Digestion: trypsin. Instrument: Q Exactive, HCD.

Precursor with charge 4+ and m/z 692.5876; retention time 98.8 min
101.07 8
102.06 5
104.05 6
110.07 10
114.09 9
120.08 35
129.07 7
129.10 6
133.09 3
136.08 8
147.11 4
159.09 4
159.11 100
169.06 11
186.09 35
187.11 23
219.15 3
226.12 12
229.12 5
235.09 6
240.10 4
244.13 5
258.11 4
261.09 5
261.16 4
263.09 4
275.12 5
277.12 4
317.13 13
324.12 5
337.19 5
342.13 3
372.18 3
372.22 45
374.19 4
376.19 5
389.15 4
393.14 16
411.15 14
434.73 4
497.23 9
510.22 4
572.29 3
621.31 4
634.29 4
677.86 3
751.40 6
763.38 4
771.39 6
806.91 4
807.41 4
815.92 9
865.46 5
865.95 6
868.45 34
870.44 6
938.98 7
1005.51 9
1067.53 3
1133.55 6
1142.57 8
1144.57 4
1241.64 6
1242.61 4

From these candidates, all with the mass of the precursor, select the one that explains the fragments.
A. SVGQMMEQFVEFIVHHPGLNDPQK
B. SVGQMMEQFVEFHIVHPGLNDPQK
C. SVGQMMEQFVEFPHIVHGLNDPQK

Option: A; peptide: SVGQMMEQFVEFIVHHPGLNDPQK. Tally of matched b and y ions: 18 for A, 15 for B and 12 for C.

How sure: 0.99
Annotated peaks: 147.11 (y1), 372.22 (y3), 771.39 (y7), 868.45 (y8), 434.73 (y8^2+), 1005.51 (y9), 1142.57 (y10), 1241.64 (y11), 621.31 (y11^2+), 677.86 (y12^2+), 751.40 (y13^2+), 815.92 (y14^2+), 865.46 (y15^2+), 938.98 (y16^2+), 1067.53 (y18^2+), 187.11 (b2), 244.13 (b3), 372.18 (b4), 129.10 (y1-H2O), 806.91 (y14-H2O^2+), 807.41 (y14-NH3^2+), 226.12 (b3-H2O), 159.11 (a2), 186.09 (int GQ), 229.12 (int VE), 235.09 (int MM-CO), 240.10 (int EQ-H2O), 258.11 (int EQ), 261.09 (int ME), 261.16 (int FI), 263.09 (int MM), 275.12 (int HH), 277.12 (int EF), 317.13 (int GQM), 374.19 (int VHH), 376.19 (int FVE), 389.15 (int MEQ), 497.23 (int PGLND), 101.07 (imm. Q), 102.06 (imm. E), 104.05 (imm. M), 110.07 (imm. H), 120.08 (imm. F)